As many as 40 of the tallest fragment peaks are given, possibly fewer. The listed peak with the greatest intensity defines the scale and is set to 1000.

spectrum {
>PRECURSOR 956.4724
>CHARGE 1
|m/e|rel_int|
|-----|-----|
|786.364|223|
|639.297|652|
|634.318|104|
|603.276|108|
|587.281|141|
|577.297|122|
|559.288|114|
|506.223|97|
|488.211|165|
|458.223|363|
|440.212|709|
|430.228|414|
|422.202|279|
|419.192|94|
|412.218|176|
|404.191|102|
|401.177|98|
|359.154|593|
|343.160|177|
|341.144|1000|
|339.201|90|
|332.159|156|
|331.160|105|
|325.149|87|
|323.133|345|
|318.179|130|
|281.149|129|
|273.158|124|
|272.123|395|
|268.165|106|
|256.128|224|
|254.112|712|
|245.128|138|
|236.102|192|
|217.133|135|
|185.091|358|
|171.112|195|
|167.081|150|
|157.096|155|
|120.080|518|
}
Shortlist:
  VAFPSSSVY (confidence 0.90)
Theoretical neutral mass: 955.4651 Da
Precursor error: +0.0 ppm
Intensity explained: 18%
Protein match: DNA replication licensing factor MCM3 (MCM3, P25205)
Position in protein: 166-174
Measured neutral mass: 955.465 Da
Stretches of unproven order: V1-A2, P4-S7, V8-Y9
Peak identities:
281.149  y2
639.297  y6
786.364  y7
171.112  b2
318.179  b3
120.080  F immonium

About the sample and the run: The sample: organism: Homo sapiens infected with Mycobacterium bovis BCG; strain: THP-1; material: macrophage-like cells (PMA-differentiated); treatment: infection with BCG-GFP; extract: HLA class I-bound peptides (W6/32 immunoprecipitation); fraction: pooled odd HPLC fractions. The spectra come from peptides that were not subjected to protease digestion. Run on Orbitrap Fusion Lumos.